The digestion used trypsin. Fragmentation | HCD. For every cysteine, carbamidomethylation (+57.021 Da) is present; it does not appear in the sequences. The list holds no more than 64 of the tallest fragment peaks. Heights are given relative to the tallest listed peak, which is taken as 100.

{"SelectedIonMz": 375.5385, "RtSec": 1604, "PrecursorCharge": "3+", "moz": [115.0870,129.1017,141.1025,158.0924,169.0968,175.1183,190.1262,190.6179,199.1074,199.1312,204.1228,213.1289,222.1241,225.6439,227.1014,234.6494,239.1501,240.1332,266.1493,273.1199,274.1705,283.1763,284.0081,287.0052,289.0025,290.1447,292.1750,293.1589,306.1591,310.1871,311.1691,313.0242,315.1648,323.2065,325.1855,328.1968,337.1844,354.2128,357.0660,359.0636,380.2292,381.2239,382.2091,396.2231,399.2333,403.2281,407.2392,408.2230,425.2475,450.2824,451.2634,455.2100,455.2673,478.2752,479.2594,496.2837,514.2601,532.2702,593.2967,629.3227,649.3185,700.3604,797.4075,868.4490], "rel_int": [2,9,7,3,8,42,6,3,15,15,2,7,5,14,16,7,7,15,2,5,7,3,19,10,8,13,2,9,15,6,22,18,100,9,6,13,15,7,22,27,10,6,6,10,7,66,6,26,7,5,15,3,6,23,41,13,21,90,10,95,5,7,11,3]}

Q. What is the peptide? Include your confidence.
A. QKAPAPELDR, 0.99

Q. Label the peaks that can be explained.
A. 141.10 (internal AP-CO), 158.09 (y1-NH3), 169.10 (internal AP), 175.12 (y1), 199.11 (internal PE-CO), 204.12 (b4-H2O 2+), 213.13 (b4 2+), 227.10 (internal PE), 239.15 (b2-H2O), 240.13 (b2-NH3), 266.15 (internal PAP), 273.12 (y2-NH3), 290.14 (y2), 306.16 (y5-H2O 2+), 310.19 (b3-H2O), 311.17 (b3-NH3), 315.16 (y5 2+), 328.20 (b3), 337.18 (internal APAP), 403.23 (y3), 407.24 (b4-H2O), 408.22 (b4-NH3), 425.25 (b4), 455.21 (internal PELD), 478.28 (b5-H2O), 479.26 (b5-NH3), 496.28 (b5), 514.26 (y4-H2O), 532.27 (y4), 629.32 (y5), 700.36 (y6), 797.41 (y7), 868.45 (y8)